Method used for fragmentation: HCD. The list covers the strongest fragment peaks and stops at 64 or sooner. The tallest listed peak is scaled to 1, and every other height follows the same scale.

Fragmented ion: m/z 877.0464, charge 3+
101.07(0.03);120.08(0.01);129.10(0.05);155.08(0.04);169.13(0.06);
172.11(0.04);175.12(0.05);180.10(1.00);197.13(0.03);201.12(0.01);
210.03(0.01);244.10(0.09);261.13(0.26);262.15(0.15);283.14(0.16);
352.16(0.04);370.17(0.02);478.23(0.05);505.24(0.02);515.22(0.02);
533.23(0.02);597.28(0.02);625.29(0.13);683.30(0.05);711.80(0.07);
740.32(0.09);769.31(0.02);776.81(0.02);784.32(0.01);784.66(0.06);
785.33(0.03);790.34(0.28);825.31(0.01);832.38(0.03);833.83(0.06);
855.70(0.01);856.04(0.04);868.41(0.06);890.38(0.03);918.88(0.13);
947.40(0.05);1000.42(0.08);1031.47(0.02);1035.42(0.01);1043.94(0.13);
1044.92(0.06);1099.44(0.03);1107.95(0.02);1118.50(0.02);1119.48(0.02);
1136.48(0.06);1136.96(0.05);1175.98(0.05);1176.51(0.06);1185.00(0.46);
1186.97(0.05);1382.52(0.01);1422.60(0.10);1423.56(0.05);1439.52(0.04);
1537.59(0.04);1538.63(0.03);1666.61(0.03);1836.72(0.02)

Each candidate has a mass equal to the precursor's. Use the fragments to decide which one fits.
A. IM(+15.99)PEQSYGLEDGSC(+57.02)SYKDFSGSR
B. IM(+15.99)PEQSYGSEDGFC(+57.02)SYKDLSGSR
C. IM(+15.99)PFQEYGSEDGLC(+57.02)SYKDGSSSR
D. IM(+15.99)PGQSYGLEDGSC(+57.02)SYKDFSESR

(D)
Per candidate, the matched b and y ions number 5 for A, 5 for B, 6 for C and 22 for D.

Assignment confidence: 99%
Peak assignments: 101.07 imm(Q); 120.08 imm(F); 155.08 PG internal; 175.12 y1; 197.13 b2-CH4SO; 261.13 b2; 262.15 y2; 283.14 PGQ internal; 370.17 PGQS internal; 478.23 y4; 533.23 PGQSY internal; 625.29 y5; 683.30 y11^2; 711.80 y12^2; 740.32 y6; 769.31 y13^2; 790.34 y21^3; 825.31 y14-NH3^2; 832.38 b8-H2O; 833.83 y14^2; 868.41 y7; 890.38 y15^2; 918.88 y16^2; 1000.42 y17^2; 1031.47 y8; 1035.42 y18-NH3^2; 1043.94 y18^2; 1099.44 y19-NH3^2; 1107.95 y19^2; 1118.50 y9; 1136.48 y20^2; 1175.98 b21-NH3^2; 1176.51 y21-NH3^2; 1185.00 y21^2; 1422.60 y12; 1537.59 y13